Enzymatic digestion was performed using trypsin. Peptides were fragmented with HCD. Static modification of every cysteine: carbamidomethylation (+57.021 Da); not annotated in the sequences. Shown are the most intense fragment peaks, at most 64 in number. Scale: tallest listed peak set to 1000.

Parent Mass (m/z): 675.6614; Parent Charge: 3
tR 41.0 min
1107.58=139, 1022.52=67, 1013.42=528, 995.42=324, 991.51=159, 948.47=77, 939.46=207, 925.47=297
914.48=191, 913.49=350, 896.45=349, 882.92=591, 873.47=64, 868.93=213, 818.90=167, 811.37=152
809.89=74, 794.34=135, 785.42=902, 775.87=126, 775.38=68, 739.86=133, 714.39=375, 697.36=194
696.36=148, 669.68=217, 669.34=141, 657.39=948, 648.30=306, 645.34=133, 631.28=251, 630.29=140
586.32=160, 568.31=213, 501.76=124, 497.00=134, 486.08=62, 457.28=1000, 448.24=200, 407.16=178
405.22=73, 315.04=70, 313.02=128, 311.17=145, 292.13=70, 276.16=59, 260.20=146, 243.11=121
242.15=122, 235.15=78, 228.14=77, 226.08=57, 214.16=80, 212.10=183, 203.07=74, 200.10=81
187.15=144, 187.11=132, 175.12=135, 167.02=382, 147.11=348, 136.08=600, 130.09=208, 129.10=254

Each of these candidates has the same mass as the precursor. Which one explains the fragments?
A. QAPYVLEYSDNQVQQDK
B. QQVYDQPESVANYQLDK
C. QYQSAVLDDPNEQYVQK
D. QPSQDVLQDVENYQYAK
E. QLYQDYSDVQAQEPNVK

E = QLYQDYSDVQAQEPNVK.

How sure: near certain
Peak identities: 129.10 is y1-H2O; 130.09 is y1-NH3; 136.08 is imm Y; 147.11 is y1; 200.10 is int. QA; 203.07 is int. SD; 212.10 is int. PN; 214.16 is a2; 228.14 is int. VQ; 242.15 is b2; 292.13 is int. YQ; 311.17 is int. PNV; 405.22 is b3; 407.16 is int. YQD; 448.24 is y8-H2O++; 457.28 is y4; 568.31 is y5-H2O; 586.32 is y5; 630.29 is b5-H2O; 631.28 is b5-NH3; 648.30 is b5; 697.36 is y6-NH3; 714.39 is y6; 785.42 is y7; 794.34 is b6-NH3; 811.37 is b6; 896.45 is y8-NH3; 913.49 is y8; 995.42 is b8-H2O; 1013.42 is b8